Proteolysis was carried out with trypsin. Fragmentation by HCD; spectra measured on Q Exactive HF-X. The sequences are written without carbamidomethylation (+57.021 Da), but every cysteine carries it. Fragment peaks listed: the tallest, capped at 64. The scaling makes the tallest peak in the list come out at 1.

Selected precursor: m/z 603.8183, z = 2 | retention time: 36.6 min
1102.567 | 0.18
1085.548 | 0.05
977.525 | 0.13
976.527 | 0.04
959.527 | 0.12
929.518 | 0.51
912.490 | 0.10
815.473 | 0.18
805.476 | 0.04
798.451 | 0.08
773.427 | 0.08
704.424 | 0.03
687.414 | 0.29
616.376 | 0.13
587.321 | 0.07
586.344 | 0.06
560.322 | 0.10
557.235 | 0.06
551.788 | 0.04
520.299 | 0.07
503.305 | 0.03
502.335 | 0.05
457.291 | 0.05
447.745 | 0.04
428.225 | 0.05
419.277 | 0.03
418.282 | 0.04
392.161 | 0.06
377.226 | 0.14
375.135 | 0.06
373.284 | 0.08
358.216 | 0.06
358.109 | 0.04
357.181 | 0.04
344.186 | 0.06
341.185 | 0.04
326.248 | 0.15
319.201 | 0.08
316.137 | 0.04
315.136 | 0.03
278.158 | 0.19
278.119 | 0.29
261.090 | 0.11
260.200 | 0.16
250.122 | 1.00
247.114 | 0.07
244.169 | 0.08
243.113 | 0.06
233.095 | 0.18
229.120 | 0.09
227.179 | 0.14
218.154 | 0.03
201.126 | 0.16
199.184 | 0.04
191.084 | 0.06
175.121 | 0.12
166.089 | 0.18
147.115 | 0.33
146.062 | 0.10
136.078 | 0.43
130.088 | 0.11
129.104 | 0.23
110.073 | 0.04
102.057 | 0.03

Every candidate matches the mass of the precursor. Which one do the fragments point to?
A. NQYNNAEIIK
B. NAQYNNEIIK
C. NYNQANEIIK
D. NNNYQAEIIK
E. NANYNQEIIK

Choice C (NYNQANEIIK).

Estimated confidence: 0.99
Peak assignments: 147.115 y1+ +K; 260.200 y2+ +I; 373.284 y3+ +I; 502.335 y4+ +E; 616.376 y5+ +N; 687.414 y6+ +A; 815.473 y7+ +Q; 929.518 y8+ +N; 278.119 b2+ +NY; 392.161 b3+ +N; 129.104 y1-H2O+; 130.088 y1-NH3+; 798.451 y7-NH3+; 912.490 y8-NH3+; 261.090 b2-NH3+; 375.135 b3-NH3+; 250.122 a2+; 199.184 II-CO internal; 227.179 II internal; 243.113 NQ internal; 315.136 ANE internal; 357.181 NEI internal; 102.057 immonium E; 136.078 immonium Y